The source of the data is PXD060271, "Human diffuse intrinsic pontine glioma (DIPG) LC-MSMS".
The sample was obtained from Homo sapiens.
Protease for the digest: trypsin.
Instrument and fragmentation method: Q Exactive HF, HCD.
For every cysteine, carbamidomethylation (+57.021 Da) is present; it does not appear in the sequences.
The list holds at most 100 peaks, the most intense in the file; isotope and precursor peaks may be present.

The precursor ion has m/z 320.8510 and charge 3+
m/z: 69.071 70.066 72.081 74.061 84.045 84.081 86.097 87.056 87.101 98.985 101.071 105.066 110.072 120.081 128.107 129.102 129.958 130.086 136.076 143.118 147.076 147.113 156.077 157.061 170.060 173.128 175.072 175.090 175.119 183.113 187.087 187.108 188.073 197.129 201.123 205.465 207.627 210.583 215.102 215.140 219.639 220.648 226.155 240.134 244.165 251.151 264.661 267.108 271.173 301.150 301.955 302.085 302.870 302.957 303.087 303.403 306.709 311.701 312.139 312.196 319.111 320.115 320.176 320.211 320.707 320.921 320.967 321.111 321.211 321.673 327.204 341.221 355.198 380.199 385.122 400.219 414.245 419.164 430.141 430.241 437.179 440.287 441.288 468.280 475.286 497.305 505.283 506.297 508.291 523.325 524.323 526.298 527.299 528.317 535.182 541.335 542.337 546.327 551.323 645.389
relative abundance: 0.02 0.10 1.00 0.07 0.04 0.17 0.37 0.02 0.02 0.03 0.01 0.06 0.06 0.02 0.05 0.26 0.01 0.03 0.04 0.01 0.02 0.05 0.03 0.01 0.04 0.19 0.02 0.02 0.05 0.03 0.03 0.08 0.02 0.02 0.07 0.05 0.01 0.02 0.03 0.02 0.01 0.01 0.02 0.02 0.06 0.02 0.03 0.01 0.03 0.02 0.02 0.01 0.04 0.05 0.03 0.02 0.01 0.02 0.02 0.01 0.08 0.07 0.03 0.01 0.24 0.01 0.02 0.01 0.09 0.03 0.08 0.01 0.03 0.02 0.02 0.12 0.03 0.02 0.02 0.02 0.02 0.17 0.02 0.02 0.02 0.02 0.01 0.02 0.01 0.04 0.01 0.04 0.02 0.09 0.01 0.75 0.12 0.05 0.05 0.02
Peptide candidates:
  TVDVAAEKK (prob. 99%)
Modified residues: none | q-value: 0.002 | Taxon: Homo sapiens | Neutral mass: 959.531 Da | Order not fixed by the main ion series: A6-K8
Explained peaks: 72.08 is immonium V, 129.10 is y1-H2O, 173.13 is a2, 84.08 is immonium K-NH3, 400.22 is internal-AAEK, 528.32 is y5-H2O, 74.06 is y1++, 201.12 is b2, 147.11 is y1, 546.33 is y5, 84.05 is immonium E-H2O, 130.09 is y1-NH3, 264.66 is y5-H2O++, 183.11 is b2-H2O, 645.39 is y6, 475.29 is y4, 430.24 is y8++